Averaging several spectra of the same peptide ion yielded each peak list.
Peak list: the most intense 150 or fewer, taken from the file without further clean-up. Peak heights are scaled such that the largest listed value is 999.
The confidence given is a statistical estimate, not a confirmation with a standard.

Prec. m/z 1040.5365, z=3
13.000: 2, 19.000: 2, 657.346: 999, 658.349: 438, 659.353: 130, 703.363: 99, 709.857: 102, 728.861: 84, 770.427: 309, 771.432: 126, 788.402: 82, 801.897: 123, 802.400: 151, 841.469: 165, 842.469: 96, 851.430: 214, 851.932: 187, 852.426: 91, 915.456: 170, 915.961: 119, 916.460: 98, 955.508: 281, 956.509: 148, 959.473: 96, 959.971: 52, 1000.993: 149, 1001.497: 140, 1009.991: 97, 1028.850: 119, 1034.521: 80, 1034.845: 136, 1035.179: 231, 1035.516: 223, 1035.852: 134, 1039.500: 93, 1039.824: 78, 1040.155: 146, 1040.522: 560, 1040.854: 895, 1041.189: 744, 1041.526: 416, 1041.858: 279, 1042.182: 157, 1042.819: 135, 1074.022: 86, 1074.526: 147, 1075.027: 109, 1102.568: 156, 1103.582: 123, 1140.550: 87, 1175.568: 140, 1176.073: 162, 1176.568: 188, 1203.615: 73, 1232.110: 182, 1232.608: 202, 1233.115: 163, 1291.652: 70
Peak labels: 657.346 -> y6, 770.427 -> y7, 841.469 -> y8, 955.508 -> y9, 1102.568 -> y10, 1203.615 -> y11, 709.857 -> y13++, 703.363 -> b6, 801.897 -> b13++, 851.430 -> b14++, 915.456 -> b15++, 1175.568 -> b20++, 1232.110 -> b21++, 1000.993 -> b17-NH3++, 1074.022 -> b18-H2O++, 1074.526 -> b18-NH3++, 1034.521 -> precursor-H2O+++, 1040.522 -> precursor+++, 658.349 -> y6 M+1, 659.353 -> y6 M+2, 771.432 -> y7 M+1, 802.400 -> b13++ M+1, 842.469 -> y8 M+1, 851.932 -> b14++ M+1, 852.426 -> b14++ M+2, 915.961 -> b15++ M+1, 916.460 -> b15++ M+2, 956.509 -> y9 M+1, 1001.497 -> b17-NH3++ M+1, 1034.845 -> precursor-H2O+++ M+1, 1035.179 -> precursor-H2O+++ M+2, 1035.516 -> precursor-H2O+++ M+3, 1040.854 -> precursor+++ M+1, 1041.189 -> precursor+++ M+2, 1041.526 -> precursor+++ M+3, 1075.027 -> b18-NH3++ M+1, 1103.582 -> y10 M+1, 1176.073 -> b20++ M+1, 1176.568 -> b20++ M+2, 1232.608 -> b21++ M+1, 1233.115 -> b21++ M+2
Interpretation: VTVFQQPHYLQNFVQSTFNALPADQVK
Match confidence: high, 90%
Chemical formula: C144H215N37O41
Protein: Phosphoglucomutase, cytoplasmic 2 (P93805)
Protein positions: 28-54
Order not shown by the fragments: V1-Q6, P7-F13, P22-K27

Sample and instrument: This one is from Zea mays. Precursor fragmentation: CID.